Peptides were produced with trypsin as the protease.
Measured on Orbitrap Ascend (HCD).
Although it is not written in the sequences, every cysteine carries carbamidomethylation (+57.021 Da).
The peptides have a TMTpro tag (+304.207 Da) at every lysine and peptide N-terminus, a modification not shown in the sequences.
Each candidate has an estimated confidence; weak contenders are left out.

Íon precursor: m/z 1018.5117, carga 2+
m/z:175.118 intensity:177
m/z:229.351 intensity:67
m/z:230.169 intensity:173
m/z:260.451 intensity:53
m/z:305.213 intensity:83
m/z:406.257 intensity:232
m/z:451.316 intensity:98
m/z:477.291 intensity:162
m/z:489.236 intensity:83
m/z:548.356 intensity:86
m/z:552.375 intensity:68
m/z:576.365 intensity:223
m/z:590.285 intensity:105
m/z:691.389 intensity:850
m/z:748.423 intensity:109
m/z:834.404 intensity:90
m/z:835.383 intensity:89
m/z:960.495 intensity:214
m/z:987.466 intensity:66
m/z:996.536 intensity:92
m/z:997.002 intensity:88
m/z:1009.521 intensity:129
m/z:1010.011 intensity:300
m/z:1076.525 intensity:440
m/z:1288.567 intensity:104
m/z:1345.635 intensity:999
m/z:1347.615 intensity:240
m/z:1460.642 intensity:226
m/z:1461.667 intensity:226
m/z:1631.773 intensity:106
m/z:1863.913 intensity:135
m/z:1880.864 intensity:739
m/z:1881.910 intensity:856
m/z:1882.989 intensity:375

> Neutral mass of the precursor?
By the relation M = (m/z − 1.00728) × 2, M is 2035.009 Da.

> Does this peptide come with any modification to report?
Nope.

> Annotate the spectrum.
[(175.118, "y1"), (305.213, "tag ion"), (406.257, "b1"), (477.291, "b2"), (489.236, "y4"), (576.365, "b3"), (590.285, "y5"), (691.389, "b4"), (748.423, "b5"), (834.404, "y7"), (960.495, "b7"), (1009.521, "precursor-H2O++"), (1010.011, "precursor-NH3++"), (1076.525, "y9"), (1345.635, "y12"), (1460.642, "y13")]

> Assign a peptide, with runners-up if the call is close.
TAVDGPDLEMLTGQER
Match probability: 0.99

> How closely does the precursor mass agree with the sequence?
The expected m/z is 1018.5181, making the error -6.3 ppm.

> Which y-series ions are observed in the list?
y1, y4, y5, y7, y9, y12 and y13.